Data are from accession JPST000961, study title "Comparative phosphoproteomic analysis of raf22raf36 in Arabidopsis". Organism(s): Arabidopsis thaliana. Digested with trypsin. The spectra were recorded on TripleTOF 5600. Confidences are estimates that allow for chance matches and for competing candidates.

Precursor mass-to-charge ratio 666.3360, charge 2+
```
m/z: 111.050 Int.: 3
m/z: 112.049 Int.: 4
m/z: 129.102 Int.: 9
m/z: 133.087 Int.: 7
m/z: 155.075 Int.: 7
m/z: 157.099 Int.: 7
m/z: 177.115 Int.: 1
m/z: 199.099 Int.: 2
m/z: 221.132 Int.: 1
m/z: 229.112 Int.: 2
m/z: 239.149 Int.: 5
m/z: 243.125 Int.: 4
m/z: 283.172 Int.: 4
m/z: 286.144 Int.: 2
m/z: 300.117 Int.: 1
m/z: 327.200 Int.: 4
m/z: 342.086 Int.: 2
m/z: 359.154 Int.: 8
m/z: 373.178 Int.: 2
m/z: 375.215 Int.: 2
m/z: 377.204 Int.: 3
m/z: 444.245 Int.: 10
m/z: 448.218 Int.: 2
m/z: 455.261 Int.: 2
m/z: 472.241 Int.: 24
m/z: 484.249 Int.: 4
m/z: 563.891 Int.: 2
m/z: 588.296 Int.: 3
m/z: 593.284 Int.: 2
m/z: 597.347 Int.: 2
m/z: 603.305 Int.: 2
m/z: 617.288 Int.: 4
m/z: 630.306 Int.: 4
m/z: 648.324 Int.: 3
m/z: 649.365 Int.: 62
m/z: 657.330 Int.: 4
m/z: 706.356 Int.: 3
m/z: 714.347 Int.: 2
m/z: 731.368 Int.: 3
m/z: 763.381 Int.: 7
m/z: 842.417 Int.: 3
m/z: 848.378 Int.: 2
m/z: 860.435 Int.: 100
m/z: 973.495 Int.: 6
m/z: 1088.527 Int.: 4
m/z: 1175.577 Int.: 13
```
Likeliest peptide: GVSDLPGLTDTEK (99%)
Modified residues: none
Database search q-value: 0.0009
Protein: Small ribosomal subunit protein eS6y (RPS6B, P51430)
Location: 119-131
Protein's organism: Arabidopsis thaliana
Order not fixed by the main ion series: G1-V2, T9-D10, T11-K13
Ions assigned:
129.102,a2
157.099,b2
359.154,b4
377.204,y3
444.245,a5
472.241,b5
588.296,y11(2+)
593.284,y5
657.330,prec-H2O(2+)
706.356,y6
763.381,y7
842.417,y8-H2O
860.435,y8
1088.527,y10
1175.577,y11